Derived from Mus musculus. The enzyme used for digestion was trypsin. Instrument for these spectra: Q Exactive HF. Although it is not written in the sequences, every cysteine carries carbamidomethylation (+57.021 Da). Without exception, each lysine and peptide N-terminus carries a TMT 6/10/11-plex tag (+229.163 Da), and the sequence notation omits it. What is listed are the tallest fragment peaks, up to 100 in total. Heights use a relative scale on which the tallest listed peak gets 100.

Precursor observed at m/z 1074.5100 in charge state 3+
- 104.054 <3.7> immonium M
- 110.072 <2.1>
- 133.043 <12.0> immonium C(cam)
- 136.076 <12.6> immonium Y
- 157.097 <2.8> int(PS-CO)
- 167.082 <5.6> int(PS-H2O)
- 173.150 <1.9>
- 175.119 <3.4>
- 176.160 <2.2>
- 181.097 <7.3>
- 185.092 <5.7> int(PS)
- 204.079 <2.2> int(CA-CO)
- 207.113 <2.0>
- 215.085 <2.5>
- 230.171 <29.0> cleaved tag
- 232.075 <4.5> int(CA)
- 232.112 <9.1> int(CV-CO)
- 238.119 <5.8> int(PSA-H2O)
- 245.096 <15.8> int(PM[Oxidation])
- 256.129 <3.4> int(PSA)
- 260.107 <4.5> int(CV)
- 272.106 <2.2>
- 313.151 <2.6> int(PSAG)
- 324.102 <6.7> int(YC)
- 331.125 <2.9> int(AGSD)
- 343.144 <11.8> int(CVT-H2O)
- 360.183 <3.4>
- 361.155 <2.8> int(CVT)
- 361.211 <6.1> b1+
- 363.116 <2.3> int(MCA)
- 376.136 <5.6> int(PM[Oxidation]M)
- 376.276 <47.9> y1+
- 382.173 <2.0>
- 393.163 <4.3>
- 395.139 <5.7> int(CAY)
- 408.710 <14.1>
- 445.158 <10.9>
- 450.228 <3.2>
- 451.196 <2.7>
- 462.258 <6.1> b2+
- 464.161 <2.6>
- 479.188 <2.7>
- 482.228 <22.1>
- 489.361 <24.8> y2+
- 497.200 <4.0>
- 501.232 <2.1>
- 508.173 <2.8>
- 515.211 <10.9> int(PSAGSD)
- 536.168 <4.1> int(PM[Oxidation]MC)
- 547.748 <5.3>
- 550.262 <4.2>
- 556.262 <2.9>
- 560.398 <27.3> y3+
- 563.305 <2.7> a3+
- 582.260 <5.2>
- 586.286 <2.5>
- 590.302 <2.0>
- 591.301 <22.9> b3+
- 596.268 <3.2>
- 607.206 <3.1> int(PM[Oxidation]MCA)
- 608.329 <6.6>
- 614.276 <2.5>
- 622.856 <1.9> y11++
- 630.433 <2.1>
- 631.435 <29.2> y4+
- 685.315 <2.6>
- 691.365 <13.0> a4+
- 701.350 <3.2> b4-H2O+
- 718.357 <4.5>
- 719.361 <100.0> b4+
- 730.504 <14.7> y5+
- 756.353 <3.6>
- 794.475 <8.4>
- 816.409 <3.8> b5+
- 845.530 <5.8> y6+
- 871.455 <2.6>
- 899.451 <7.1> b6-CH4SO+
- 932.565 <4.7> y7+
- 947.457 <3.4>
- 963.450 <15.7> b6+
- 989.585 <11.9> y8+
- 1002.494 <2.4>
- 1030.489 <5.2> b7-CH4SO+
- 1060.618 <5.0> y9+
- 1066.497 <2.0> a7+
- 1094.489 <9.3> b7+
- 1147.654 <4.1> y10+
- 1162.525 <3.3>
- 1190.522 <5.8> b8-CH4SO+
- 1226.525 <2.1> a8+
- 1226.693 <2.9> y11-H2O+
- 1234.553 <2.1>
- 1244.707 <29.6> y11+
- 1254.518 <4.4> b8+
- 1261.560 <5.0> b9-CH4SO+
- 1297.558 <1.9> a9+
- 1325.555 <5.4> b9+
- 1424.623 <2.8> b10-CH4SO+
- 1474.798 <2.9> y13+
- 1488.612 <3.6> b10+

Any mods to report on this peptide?
Yes, list oxidation on M6.

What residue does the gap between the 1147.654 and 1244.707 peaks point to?
Observed 97.053, residue mass 97.053, matched to proline (P).

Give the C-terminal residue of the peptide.
Lysine, K.

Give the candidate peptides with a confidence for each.
MTEQPM[Oxidation]MCAYCVTEPSAGSDVAAIK
Conf.: 95%